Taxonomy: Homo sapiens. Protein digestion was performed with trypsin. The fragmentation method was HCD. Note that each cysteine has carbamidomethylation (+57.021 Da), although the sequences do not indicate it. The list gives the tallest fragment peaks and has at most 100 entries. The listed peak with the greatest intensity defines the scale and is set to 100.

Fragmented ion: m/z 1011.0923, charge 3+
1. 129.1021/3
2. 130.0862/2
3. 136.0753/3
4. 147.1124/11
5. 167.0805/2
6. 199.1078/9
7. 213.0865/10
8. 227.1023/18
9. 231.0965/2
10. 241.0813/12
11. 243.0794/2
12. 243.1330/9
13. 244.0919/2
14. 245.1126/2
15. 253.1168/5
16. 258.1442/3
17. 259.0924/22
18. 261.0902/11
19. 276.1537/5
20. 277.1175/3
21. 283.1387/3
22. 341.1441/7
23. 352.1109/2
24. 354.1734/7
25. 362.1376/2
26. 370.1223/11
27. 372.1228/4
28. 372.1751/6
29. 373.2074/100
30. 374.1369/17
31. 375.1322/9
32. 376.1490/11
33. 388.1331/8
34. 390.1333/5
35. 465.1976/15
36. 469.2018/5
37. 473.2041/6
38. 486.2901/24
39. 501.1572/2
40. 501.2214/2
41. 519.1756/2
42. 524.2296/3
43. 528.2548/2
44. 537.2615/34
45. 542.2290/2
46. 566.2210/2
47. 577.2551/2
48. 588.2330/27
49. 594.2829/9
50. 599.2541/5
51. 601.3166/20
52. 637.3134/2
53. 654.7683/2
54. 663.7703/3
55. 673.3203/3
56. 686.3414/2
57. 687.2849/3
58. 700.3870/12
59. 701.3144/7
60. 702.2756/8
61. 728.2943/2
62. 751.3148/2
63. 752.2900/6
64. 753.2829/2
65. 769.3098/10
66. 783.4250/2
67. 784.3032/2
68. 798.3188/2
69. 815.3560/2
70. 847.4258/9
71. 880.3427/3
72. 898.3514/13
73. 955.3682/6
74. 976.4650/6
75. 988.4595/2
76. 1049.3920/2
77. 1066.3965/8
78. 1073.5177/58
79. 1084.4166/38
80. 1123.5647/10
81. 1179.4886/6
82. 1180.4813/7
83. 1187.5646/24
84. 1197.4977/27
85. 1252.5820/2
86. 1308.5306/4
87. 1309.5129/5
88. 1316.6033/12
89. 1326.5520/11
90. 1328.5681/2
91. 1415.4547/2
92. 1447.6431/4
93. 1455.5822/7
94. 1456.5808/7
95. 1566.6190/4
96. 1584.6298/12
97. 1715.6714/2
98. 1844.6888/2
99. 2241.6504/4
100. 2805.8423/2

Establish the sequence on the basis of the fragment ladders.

A neutral mass of 3030.255 Da follows from the precursor at m/z 1011.0923 with charge 3+.

y ions in order from the C-terminus, measured from water plus a proton (19.018):
y1 147.1124: +128.0946 = K
y2 276.1537: +129.0413 = E
y3 373.2074: +97.0537 = P
y4 486.2901: +113.0827 = L/I
y5 601.3166: +115.0265 = D
y6 700.3870: +99.0704 = V
y7 847.4258: +147.0388 = M(+15.99)
y8 976.4650: +129.0392 = E
y9 1073.5177: +97.0527 = P
y10 1187.5646: +114.0469 = N
y11 1316.6033: +129.0387 = E
y12 1447.6431: +131.0398 = M
From the last y ion to the intact peptide (MH+): 1583.62 = a gap, left open

b ions, from the N-terminus, starting at a proton (1.007):
b ion 283.1387: +282.1314 = a gap, left open
b ion 354.1734: +71.0347 = A
b ion 469.2018: +115.0284 = D
b ion 769.3098: +300.1080 = perhaps H + Y, or N + W (order unknown)
b ion 898.3514: +129.0416 = E
b ion 955.3682: +57.0168 = G
b ion 1084.4166: +129.0484 = E
b ion 1197.4977: +113.0811 = L/I
b ion 1326.5520: +129.0543 = E
b ion 1455.5822: +129.0302 = E
b ion 1584.6298: +129.0476 = E
b ion 1715.6714: +131.0416 = M

Result: (282.1314 Da)AD(300.1080 Da)EGELEEEMENPEM[Oxidation]VDLPEK, incomplete where a mass is shown. Any L could be I.

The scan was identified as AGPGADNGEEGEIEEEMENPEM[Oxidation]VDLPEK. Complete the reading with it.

- AGPG: calculated 282.133, observed 282.1314
- NGE: calculated 300.107, observed 300.1080
Its calculated mass is 3030.259 Da, and the precursor gives 3030.255.

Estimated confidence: 99%
Interpreted peaks:
y3: 373.2074
y9: 1073.5177
b12: 1084.4166
y9(2+): 537.2615
b13: 1197.4977
internal PEM[Oxidation]VD: 588.2330
y10: 1187.5646
y4: 486.2901
internal EE: 259.0924
y5: 601.3166
internal PE: 227.1023
internal PEM[Oxidation]: 374.1369
b10: 898.3514
y6: 700.3870
b16: 1584.6298
internal EE-H2O: 241.0813
y11: 1316.6033
internal EM: 261.0902
b14: 1326.5520
internal EEE-H2O: 370.1223
y1: 147.1124
b9: 769.3098
y10-CH4SO: 1123.5647
internal EI: 243.1330
internal MEN: 375.1322
y7: 847.4258
y10(2+): 594.2829
internal PE-CO: 199.1078
internal EEE: 388.1331
b12-H2O: 1066.3965
b15 13C: 1456.5808
internal ENP: 341.1441
internal PEM[Oxidation]VDL: 701.3144
b13-NH3: 1180.4813
b5: 354.1734
b15: 1455.5822
b11: 955.3682
internal PEM[Oxidation]V: 473.2041
internal EIE: 372.1751
b13-H2O: 1179.4886
y8: 976.4650
b9-NH3: 752.2900
b6: 469.2018
y2: 276.1537
internal EEM: 390.1333
b14-NH3: 1309.5129
internal EEM-H2O: 372.1228
y12: 1447.6431
b16-H2O: 1566.6190
b14-H2O: 1308.5306
y1-H2O: 129.1021
b10-H2O: 880.3427
y2-H2O: 258.1442
b4: 283.1387
internal EN: 244.0919
y1-NH3: 130.0862
y7-CH4SO: 783.4250
b7-NH3: 566.2210
b18: 1844.6888
internal EM-H2O: 243.0794
internal EEEM: 519.1756
internal M[Oxidation]VD: 362.1376
b17: 1715.6714
y9-H2O(2+): 528.2548
internal EE-CO: 231.0965
internal EIEE: 501.2214